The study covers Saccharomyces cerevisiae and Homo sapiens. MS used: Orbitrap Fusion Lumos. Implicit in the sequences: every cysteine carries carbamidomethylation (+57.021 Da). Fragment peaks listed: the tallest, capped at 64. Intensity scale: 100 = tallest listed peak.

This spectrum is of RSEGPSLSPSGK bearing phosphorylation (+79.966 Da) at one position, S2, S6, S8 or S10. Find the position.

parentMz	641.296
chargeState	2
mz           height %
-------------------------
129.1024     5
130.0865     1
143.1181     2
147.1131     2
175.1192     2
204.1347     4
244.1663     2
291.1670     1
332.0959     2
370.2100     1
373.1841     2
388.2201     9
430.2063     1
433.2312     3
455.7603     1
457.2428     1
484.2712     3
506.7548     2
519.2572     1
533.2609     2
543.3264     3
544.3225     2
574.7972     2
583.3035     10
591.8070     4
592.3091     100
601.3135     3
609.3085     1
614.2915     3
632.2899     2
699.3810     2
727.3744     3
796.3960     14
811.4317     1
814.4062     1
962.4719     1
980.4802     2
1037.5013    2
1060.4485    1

The location is S8: RSEGPSLS[+79.9663]PSGK. S8 fits b6 at 614.2915 and b7 at 727.3744; the alternative, S6, fails to. S8 fits y3 at 291.1670 and y4 at 388.2201; the alternative, S10, fails to. The ion evidence from b3 at 373.1841, b6 at 614.2915 and b7 at 727.3744 matches a modified S8 and not a modification on S2.

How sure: 99%
Ion assignments: 129.10 [y1-18] | 130.09 [y1-17] | 147.11 [y1] | 204.13 [y2] | 291.17 [y3] | 370.21 [y4-18] | 373.18 [b3] | 388.22 [y4] | 430.21 [b4] | 457.24 [y5-98] | 519.26 [b11-98^2] | 592.31 [precursor-98^2] | 614.29 [b6] | 632.29 [precursor-18^2] | 699.38 [a7] | 727.37 [b7] | 796.40 [b8-98] | 811.43 [y9-98] | 980.48 [b10-98] | 1037.50 [b11-98] | 1060.45 [b10-18]